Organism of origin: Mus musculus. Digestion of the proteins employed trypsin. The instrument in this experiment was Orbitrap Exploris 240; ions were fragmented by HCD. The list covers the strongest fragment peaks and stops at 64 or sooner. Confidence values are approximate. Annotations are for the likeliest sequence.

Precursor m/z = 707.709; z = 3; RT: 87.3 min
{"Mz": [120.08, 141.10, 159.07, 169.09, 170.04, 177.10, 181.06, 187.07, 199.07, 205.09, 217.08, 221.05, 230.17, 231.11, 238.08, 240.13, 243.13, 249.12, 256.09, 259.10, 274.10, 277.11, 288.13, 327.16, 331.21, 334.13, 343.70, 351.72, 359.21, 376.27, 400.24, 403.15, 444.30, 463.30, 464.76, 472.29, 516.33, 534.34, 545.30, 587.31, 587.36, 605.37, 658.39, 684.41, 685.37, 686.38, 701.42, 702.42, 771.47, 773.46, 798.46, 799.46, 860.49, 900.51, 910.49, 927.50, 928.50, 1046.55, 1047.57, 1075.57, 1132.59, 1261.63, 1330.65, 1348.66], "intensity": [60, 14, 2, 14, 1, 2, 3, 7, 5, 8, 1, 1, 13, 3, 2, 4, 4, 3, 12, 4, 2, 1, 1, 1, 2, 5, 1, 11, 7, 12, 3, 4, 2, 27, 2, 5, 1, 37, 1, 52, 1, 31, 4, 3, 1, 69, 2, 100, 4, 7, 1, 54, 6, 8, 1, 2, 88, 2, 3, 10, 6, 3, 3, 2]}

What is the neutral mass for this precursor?
M = (m/z − 1.00728) × 3 = 2120.105 Da.

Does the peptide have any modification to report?
Yes, a TMT 6/10/11-plex tag on the N-terminus and a TMT 6/10/11-plex tag on K16.

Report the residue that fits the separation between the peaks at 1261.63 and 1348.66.
The separation is 87.03, consistent with serine (S) at residue mass 87.03.

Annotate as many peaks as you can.
376.27 -> y1, 463.30 -> y2, 534.34 -> y3, 605.37 -> y4, 702.42 -> y5, 351.72 -> y5^2, 773.46 -> y6, 860.49 -> y7, 1046.55 -> y9, 359.21 -> b1, 472.29 -> b2, 587.31 -> b3, 686.38 -> b4, 799.46 -> b5, 928.50 -> b6, 1075.57 -> b7, 1132.59 -> b8, 1261.63 -> b9, 1348.66 -> b10, 516.33 -> y3-H2O, 684.41 -> y5-H2O, 910.49 -> b6-H2O, 1330.65 -> b10-H2O, 331.21 -> a1, 444.30 -> a2, 658.39 -> a4, 771.47 -> a5, 900.51 -> a6, 1047.57 -> a7, 141.10 -> int AP-CO, 159.07 -> int SA, 169.09 -> int AP, 177.10 -> int FG-CO, 187.07 -> int GE, 199.07 -> int ES-H2O, 205.09 -> int FG, 217.08 -> int ES, 240.13 -> int APA, 243.13 -> int LE, 249.12 -> int EF-CO, 256.09 -> int GES-H2O, 259.10 -> int EF-H2O, 274.10 -> int GES, 277.11 -> int EF, 327.16 -> int SAPA, 334.13 -> int EFG, 120.08 -> Imm-F, 230.17 -> whole tag

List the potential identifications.
1. [TMT6plex]-EIDVLEFGESAPAASK[TMT6plex] [confident]

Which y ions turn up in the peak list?
y1, y2, y3, y4, y5, y6, y7 and y9.